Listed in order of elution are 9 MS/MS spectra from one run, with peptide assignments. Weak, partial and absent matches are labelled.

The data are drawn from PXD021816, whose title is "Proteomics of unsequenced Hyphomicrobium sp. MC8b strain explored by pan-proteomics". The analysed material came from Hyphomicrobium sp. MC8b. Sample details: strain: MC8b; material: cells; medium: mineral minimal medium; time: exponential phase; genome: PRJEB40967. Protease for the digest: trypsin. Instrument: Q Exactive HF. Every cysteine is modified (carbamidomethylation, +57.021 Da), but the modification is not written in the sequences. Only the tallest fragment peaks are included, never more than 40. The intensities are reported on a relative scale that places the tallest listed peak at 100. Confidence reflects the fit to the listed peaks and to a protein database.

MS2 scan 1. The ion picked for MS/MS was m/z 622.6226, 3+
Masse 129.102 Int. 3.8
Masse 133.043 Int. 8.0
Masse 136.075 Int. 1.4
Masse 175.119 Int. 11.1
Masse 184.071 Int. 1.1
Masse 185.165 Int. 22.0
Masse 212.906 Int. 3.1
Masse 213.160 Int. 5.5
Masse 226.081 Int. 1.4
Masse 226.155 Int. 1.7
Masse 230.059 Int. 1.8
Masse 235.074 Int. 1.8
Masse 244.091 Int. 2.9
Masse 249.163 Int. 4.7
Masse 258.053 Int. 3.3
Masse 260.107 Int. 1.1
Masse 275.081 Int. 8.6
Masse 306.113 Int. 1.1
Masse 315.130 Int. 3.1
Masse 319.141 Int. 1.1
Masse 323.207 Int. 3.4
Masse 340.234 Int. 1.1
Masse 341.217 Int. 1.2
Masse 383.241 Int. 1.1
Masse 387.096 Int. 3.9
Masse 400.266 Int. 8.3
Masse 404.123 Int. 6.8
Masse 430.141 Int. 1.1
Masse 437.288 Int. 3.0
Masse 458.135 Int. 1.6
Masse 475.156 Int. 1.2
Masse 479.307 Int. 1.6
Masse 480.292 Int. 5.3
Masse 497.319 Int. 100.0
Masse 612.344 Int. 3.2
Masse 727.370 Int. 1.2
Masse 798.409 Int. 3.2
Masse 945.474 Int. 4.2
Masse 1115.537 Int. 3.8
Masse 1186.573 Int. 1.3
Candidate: IVCNEASMFSDN[Deamidated]PPKR
Certainty: 90%
Explained peaks: y4 497.32, a2 185.17, y1 175.12, int. CN 275.08, y3 400.27, immonium C(cam) 133.04, int. CNE 404.12, b2 213.16, y4-NH3 480.29, y4++ 249.16, int. PPK 323.21, y5 612.34, int. NEA 315.13, int. NE 244.09, int. PK 226.16, y4-H2O 479.31, int. NE-H2O 226.08, int. CNEA 475.16, y6 727.37, int. VC 260.11, y3-NH3 383.24

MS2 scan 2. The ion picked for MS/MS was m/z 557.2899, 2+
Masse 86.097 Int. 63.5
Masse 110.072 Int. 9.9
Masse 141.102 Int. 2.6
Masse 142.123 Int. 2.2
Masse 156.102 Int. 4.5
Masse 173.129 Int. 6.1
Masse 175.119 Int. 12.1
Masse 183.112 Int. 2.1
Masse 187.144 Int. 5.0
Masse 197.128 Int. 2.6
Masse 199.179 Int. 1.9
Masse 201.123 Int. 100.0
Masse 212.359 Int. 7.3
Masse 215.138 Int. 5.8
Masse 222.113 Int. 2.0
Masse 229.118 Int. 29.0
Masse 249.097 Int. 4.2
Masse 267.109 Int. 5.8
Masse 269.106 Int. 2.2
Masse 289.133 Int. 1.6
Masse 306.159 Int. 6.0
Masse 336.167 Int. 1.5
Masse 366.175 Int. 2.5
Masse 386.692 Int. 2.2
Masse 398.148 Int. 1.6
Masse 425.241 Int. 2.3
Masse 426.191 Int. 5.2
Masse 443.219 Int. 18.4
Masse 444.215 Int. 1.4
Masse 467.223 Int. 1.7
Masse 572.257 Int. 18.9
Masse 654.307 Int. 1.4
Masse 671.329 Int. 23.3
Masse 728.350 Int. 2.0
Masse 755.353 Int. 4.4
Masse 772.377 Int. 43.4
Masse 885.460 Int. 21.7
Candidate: no peptide assigned

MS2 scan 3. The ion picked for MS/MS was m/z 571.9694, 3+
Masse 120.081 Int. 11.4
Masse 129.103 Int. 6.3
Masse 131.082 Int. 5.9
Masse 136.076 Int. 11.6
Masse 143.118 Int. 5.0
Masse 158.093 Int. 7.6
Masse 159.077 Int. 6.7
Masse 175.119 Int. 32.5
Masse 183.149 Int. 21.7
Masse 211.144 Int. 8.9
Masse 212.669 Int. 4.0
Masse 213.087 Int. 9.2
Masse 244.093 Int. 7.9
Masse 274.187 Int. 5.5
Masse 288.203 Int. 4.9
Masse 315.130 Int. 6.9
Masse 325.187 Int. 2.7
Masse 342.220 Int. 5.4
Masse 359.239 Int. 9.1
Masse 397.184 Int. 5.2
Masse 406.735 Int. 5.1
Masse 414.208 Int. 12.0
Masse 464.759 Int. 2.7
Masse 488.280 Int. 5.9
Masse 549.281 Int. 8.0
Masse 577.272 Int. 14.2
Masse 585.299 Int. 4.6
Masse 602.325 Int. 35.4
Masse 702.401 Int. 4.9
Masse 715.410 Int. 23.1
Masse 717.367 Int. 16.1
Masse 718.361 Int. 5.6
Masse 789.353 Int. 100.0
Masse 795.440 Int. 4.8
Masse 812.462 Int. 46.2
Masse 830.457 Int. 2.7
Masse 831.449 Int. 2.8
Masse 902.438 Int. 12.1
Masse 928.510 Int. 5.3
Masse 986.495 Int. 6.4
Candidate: unidentified

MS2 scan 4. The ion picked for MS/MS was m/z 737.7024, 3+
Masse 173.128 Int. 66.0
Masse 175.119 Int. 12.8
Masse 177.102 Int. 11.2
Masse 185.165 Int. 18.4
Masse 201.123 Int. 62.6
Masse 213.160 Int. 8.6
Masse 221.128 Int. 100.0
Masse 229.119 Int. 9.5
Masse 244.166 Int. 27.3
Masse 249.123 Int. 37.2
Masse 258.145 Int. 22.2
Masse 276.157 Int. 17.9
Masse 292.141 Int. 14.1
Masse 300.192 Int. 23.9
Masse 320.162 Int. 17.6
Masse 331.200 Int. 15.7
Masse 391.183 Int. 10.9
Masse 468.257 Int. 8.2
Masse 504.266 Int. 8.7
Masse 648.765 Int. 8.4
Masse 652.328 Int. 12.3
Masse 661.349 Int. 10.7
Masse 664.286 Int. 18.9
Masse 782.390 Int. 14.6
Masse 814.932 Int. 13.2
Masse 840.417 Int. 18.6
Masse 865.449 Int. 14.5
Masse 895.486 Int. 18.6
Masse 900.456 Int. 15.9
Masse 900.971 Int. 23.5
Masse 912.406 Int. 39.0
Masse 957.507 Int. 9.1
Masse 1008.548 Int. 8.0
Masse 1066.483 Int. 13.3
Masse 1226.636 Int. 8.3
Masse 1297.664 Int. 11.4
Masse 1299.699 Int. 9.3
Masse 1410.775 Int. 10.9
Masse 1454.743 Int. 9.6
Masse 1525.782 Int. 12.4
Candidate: TFALDLNDPGHILWQHSPK with a sodium ion in place of a proton (+21.982 Da); the site is not settled
Certainty: 90%
Protein match: Methanol dehydrogenase (Cytochrome) large subunit apoprotein (SAMN04488557_2193, A0A1I7NHC5)
Explained peaks: a2 221.13, b8 912.41, b2 249.12, y2 244.17, y7 895.49, b3 320.16, y3 331.20, y6 782.39, int. PGH 292.14, b10 1066.48, y11 1299.70, y4 468.26, y8 1008.55

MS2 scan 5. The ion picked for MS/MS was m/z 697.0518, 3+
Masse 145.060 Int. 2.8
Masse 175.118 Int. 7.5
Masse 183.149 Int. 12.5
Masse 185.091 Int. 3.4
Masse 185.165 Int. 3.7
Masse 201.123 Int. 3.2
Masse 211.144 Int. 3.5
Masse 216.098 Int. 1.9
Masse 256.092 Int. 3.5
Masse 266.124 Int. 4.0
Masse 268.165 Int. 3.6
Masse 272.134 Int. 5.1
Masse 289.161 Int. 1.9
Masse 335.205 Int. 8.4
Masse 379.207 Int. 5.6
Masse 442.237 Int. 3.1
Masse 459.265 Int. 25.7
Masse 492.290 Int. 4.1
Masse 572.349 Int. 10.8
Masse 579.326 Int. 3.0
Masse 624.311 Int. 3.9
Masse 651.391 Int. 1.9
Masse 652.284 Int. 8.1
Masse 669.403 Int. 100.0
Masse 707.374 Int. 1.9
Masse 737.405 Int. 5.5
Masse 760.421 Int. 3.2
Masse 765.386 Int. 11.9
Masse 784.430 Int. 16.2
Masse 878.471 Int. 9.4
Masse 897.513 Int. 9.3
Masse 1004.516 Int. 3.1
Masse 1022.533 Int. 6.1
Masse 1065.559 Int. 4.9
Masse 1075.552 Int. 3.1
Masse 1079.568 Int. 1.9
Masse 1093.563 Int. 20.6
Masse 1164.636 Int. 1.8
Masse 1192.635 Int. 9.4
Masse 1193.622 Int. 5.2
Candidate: GSE[Methyl]VGAHILSGAVIDPIGINR
Certainty: 25%
Alternatives: GSE[Methyl]VGAHILSGAVIDPIGLNR, probability 15%
Explained peaks, assuming the first: y6 669.40, y4 459.27, b12 1093.56, y7 784.43, int. PI-CO 183.15, b8 765.39, y5 572.35, b9 878.47, b13 1192.64, y8 897.51, y6++ 335.21, y1 175.12, b11 1022.53, int. GAHI 379.21, y2-NH3 272.13, a12 1065.56, int. GAH 266.12, int. PIG 268.17, int. PI 211.14, int. LS 201.12, b11-H2O 1004.52, y4-NH3 442.24, b12-H2O 1075.55, b2 145.06, y2 289.16, int. SGA 216.10, a13 1164.64

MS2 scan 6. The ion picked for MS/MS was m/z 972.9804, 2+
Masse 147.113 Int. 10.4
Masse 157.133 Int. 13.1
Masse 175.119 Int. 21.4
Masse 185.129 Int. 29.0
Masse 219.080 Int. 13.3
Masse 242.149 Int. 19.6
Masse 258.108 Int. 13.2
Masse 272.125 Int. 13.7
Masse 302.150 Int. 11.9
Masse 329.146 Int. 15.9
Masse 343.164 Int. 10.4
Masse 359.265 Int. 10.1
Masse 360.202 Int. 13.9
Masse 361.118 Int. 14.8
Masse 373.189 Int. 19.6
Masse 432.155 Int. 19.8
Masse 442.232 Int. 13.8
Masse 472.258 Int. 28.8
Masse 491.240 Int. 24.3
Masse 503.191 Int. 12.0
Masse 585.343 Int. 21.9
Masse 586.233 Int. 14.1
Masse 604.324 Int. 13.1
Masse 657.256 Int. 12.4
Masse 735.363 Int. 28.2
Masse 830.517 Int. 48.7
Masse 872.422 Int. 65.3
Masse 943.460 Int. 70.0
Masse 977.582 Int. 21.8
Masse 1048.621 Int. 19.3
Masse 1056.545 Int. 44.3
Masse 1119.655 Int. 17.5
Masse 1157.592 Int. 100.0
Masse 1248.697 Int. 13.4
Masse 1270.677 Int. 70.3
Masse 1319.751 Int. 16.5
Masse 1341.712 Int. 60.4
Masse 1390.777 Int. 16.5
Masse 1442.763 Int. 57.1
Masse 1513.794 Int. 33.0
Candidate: unknown

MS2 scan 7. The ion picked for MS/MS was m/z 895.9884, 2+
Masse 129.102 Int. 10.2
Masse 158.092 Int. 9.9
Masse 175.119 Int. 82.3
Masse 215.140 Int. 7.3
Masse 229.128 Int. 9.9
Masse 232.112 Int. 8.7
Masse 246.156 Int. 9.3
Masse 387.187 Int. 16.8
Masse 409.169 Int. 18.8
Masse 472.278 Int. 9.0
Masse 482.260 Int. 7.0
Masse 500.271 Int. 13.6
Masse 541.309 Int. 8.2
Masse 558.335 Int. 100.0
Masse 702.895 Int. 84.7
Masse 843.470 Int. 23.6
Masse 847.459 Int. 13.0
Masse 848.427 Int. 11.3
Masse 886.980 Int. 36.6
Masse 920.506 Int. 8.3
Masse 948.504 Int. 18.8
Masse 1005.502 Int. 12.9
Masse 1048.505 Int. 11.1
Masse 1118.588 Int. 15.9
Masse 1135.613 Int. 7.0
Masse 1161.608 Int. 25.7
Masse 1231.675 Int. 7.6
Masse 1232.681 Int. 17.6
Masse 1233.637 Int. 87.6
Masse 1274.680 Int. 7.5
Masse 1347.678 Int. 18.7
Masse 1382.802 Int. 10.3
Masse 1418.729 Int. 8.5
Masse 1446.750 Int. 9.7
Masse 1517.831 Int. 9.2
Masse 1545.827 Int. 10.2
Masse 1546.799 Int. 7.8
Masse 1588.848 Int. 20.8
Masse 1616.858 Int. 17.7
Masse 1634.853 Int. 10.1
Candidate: ASIDLLLAEGIDNVVAR with a sodium ion in place of a proton (+21.982 Da); the site is not settled
Certainty: 90%
Explained peaks: y5 558.34, b12 1233.64, y13++ 702.90, y1 175.12, precursor-H2O++ 886.98, y8 843.47, a16 1588.85, b9 948.50, b13 1347.68, b16 1616.86, b4 387.19, b5 500.27, y10-NH3 1048.51, b15 1545.83, y2-NH3 229.13, y1-NH3 158.09, b14 1446.75, y2 246.16, a5 472.28, a9 920.51, y5-NH3 541.31, y12-NH3 1274.68, b5-H2O 482.26

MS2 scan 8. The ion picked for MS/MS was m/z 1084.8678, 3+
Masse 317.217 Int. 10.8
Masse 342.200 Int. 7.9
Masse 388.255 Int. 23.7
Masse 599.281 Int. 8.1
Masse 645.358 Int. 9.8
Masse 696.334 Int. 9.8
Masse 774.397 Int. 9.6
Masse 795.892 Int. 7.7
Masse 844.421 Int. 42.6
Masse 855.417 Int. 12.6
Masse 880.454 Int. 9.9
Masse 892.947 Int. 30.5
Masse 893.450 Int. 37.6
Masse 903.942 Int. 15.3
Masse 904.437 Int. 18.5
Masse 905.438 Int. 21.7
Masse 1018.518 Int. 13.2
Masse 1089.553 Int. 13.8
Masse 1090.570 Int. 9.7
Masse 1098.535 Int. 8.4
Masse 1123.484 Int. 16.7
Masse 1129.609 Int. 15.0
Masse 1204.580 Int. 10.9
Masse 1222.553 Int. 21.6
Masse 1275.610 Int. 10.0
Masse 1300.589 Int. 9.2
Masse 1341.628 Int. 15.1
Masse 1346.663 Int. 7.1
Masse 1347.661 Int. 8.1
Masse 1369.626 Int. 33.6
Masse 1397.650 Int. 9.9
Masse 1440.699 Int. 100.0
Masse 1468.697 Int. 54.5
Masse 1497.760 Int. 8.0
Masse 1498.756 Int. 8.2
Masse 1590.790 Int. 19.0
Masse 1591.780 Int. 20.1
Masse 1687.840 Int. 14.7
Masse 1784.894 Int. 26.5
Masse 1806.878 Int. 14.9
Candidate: GAVDETGAEASIVFVPPPFAADAIMEAADAGIK, carrying a sodium ion in place of a proton (+21.982 Da) at an undetermined site
Certainty: 90%
Protein match: Succinate--CoA ligase [ADP-forming] subunit alpha (sucD, N0BG90)
Explained peaks: a15 1440.70, b15 1468.70, y17++ 844.42, y18++ isotope 893.45, b14 1369.63, y18++ 892.95, y18 1784.89, y4 388.26, y9 905.44, b13 1222.55, y16 isotope 1591.78, y16 1590.79, b12 1123.48, a14 1341.63, y17 1687.84, y11 1089.55, y10 1018.52, y12 1204.58, y3 317.22, y13 1275.61, y7 645.36, y8 774.40, y14 isotope 1347.66, int. PPFAAD 599.28, y16++ 795.89, y14 1346.66

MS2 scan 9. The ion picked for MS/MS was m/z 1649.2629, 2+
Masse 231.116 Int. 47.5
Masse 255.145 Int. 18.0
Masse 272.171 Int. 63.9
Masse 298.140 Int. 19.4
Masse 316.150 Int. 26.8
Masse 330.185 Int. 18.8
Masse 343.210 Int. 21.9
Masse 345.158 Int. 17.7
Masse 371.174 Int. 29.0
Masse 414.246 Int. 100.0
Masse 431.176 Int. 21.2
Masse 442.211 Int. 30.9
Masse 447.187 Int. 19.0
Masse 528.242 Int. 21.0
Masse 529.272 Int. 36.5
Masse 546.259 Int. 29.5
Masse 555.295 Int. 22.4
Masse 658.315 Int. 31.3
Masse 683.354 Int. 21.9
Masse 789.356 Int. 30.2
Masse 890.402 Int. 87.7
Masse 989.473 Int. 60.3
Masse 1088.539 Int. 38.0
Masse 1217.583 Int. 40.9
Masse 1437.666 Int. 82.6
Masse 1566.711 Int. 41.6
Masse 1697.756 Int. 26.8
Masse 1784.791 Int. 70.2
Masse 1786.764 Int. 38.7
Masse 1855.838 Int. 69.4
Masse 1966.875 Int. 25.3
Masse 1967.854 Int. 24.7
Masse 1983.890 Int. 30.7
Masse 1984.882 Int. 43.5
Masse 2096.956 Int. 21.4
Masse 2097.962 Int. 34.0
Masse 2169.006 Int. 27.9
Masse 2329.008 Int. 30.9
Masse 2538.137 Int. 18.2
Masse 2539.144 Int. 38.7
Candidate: VMVSEIDPICALQAAMEGYEVVTMEDAAPR selected as M+2
Certainty: 45%
Alternatives: VMVSEIDPICALQ[Deamidated]AAMEGYEVVTMEDAAPR selected as M+1, probability 40%
Explained peaks, assuming the first: y4 414.25, y8 890.40, y13 1437.67, y2 272.17, y9 989.47, b2 231.12, y14 1566.71, y11 1217.58, y10 1088.54, y5 529.27, y6 658.32, int. PICA 442.21, y7 789.36, b5 546.26, int. PIC 371.17, y15 1697.76, int. VSE 316.15, int. PICAL 555.30, int. PICALQ 683.35, y3 343.21, int. VSE-H2O 298.14, int. MVSE 447.19, b3 330.19, y2-NH3 255.15, int. ICA 345.16